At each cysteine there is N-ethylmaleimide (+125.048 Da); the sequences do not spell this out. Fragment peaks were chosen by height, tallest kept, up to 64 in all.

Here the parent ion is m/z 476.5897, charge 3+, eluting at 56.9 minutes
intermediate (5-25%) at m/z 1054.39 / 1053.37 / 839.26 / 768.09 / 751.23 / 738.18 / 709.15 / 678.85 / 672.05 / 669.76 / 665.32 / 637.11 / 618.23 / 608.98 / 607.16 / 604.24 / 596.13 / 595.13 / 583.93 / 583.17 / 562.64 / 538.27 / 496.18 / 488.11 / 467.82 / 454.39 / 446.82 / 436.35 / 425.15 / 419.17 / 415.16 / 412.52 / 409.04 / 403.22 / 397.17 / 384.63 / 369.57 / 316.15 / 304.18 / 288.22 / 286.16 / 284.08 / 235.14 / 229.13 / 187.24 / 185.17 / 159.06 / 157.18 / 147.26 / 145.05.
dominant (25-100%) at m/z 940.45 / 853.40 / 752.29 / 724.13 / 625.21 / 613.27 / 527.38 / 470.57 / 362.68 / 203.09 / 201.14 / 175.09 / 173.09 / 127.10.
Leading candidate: AMTALSDIEVIHK
Estimated probability: 0.99
Competing matches: none
PTMs: none
Molecular formula: C62H106N16O20S
Calculated mass: 1426.7490 Da
Bond coverage: 10 of 12
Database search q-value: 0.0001
Precursor neutral mass: 1426.747 Da
Peaks accounted for:
a2	175.09
b2	203.09
y2	284.08
b6 2+	288.22
y3	397.17
y11 3+	409.04
b5	488.11
y4	496.18
y9 2+	527.38
y10 2+	562.64
y11-H2O 2+	604.24
y11 2+	613.27
y5	625.21
y12-H2O 2+	669.76
y12 2+	678.85
y7	853.40
y8	940.45
y9	1053.37
y9 13C	1054.39

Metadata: Proteolysis was carried out with trypsin. Spectra from Orbitrap Fusion Lumos, fragmentation method HCD. Fragments were measured at unit resolution, so match them within 0.5 m/z.